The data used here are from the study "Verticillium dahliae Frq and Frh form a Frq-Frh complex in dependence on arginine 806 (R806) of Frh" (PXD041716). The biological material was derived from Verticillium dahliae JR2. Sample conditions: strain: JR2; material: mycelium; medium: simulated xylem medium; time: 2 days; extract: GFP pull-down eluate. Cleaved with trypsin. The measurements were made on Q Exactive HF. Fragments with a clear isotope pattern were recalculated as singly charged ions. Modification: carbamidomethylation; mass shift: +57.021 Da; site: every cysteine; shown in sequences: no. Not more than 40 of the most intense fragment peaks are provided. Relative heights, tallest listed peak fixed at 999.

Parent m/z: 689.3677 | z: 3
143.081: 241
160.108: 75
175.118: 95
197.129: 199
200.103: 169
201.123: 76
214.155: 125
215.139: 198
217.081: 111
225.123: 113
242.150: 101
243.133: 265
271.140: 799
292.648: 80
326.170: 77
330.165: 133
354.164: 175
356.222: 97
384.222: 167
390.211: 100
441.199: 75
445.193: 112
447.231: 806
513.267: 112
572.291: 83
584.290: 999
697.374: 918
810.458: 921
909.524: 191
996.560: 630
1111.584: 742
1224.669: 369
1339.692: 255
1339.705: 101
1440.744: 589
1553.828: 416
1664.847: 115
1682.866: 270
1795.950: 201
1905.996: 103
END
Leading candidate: AAQLELTDLDSVILHGGASR
Confidence: 0.99
Molecular formula: C88H148N26O31; Calculated mass: 2065.0804 Da; Precursor mass error: +0.4 ppm; Matched intensity: 93%; Bonds covered: 16 of 19; Precursor neutral mass: 2065.081 Da; Stretches of unproven order: G17-S19
Assignments:
143.081	b2
175.118	y1
197.129	internal LT-H2O
200.103	internal AQ
214.155	internal QL-CO
215.139	internal LT
217.081	internal TD
225.123	internal LE-H2O
242.150	internal QL
243.133	internal LE
271.140	b3
292.648	y6++
330.165	internal LTD
384.222	b4
390.211	y4
445.193	internal TDLD
447.231	y5
513.267	b5
584.290	y6
697.374	y7
810.458	y8
909.524	y9
996.560	y10
1111.584	y11
1224.669	y12
1339.692	y13
1440.744	y14
1553.828	y15
1664.847	y16-H2O
1682.866	y16
1795.950	y17
1905.996	y18-H2O